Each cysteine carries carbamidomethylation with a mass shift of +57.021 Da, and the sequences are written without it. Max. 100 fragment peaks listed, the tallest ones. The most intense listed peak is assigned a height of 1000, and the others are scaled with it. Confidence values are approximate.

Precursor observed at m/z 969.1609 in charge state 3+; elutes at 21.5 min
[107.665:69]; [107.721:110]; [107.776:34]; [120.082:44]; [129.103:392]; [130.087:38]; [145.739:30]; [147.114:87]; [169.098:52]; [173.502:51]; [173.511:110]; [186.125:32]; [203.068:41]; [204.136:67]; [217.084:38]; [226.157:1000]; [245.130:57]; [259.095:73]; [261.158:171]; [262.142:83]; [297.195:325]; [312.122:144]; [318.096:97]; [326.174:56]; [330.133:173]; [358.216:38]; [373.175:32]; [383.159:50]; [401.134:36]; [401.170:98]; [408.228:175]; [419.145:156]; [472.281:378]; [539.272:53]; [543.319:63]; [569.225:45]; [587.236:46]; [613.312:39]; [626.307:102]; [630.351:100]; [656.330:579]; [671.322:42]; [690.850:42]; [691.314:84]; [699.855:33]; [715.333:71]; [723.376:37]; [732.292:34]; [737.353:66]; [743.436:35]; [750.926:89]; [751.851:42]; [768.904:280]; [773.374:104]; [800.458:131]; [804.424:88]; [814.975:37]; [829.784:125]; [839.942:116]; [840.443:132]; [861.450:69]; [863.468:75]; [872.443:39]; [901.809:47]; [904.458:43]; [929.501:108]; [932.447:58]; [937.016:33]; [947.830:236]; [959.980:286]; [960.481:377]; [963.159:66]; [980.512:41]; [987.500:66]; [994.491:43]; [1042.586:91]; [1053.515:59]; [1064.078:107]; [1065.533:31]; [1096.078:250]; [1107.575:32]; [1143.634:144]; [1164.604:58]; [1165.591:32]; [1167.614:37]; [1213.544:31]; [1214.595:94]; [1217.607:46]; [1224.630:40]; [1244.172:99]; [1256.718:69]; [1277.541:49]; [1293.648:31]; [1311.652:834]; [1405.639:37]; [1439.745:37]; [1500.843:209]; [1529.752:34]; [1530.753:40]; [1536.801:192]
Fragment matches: 147.11 [y1], 262.14 [y2], 472.28 [y4], 543.32 [y5], 630.35 [y6], 743.44 [y7], 800.46 [y8], 929.50 [y9], 1042.59 [y10], 1143.63 [y11], 1256.72 [y12], 1500.84 [y14], 750.93 [y14++], 814.98 [y15++], 1096.08 [y21++], 1244.17 [y24++], 863.47 [y25+++], 901.81 [y26+++], 203.07 [b2], 318.10 [b3], 419.15 [b4], 587.24 [b6], 715.33 [b7], 1277.54 [b13], 1405.64 [b14], 751.85 [b15++], 932.45 [b18++], 1053.52 [b20++], 1217.61 [b24++], 129.10 [y1-H2O], 130.09 [y1-NH3], 1064.08 [y21-CH4SO++], 401.13 [b4-H2O], 569.23 [b6-H2O], 1213.54 [b13-CH4SO], 947.83 [parent-CH4SO+++], 963.16 [parent-H2O+++], 297.20 [internal PAK], 326.17 [internal PLD], 358.22 [internal PFL], 120.08 [imm F]
Proposed peptide: SDDTPAKPSSSGM(ox)KPFLTLEGISAPLDK [0.98]
Modified residues: oxidation on M13; Molecular formula: C126H205N31O45S; Theoretical neutral mass: 2904.4427 Da; Backbone bonds with an ion: 19 of 27; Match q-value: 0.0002; Neutral mass: 2904.461 Da; Order taken from the database: S1-D2, P5-A6, P8-M13, P25-L26

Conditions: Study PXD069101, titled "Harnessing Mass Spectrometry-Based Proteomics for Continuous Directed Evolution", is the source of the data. Sample organism: Saccharomyces cerevisiae. Experimental condition: method: nano C18 LC, Orbitrap Fusion DDA, label-free. Peptides were produced with trypsin as the protease. Fragment ions were generated by HCD.